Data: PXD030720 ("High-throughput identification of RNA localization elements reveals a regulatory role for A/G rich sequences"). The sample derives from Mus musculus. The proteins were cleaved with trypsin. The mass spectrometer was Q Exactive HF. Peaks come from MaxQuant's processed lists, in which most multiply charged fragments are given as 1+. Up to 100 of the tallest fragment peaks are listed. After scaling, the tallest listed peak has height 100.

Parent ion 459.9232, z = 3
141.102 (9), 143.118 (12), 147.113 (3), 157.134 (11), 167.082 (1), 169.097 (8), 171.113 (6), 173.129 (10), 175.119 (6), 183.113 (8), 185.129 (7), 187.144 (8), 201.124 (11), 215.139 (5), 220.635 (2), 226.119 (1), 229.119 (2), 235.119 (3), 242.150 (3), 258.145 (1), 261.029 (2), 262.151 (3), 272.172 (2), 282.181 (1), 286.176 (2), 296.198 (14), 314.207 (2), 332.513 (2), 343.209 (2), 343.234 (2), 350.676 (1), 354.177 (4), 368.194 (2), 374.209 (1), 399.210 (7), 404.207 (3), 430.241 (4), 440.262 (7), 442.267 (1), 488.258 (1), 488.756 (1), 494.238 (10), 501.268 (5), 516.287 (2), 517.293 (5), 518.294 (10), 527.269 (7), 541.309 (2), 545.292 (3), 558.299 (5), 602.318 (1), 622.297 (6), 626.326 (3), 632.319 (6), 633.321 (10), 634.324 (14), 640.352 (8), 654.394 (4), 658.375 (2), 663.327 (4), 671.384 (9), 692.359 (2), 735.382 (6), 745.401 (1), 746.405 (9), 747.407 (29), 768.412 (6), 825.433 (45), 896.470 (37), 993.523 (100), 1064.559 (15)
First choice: VTLAPAGGALQHSR
Confidence: 99%
Could also be: none
Modifications: none
Calculated monoisotopic mass: 1376.7524 Da
Mass error: -3.4 ppm
Bonds covered: 11 of 13
Protein's organism: Mus musculus
Peak identities: 141.10 (int(AP-CO)) | 157.13 (int(LA-CO)) | 169.10 (int(AP)) | 173.13 (a2) | 175.12 (y1) | 183.11 (b2-H2O) | 185.13 (int(LA)) | 187.14 (int(TL-CO)) | 201.12 (b2) | 215.14 (int(TL)) | 226.12 (int(PAG)) | 242.15 (int(LQ)) | 262.15 (y2) | 282.18 (int(LAP)) | 286.18 (int(TLA)) | 296.20 (b3-H2O) | 314.21 (b3) | 354.18 (int(PAGGA)) | 399.21 (y3) | 488.26 (y10-H2O²⁺) | 488.76 (y10-NH3²⁺) | 527.27 (y4) | 640.35 (y5) | 768.41 (y7) | 825.43 (y8) | 896.47 (y9) | 993.52 (y10) | 1064.56 (y11)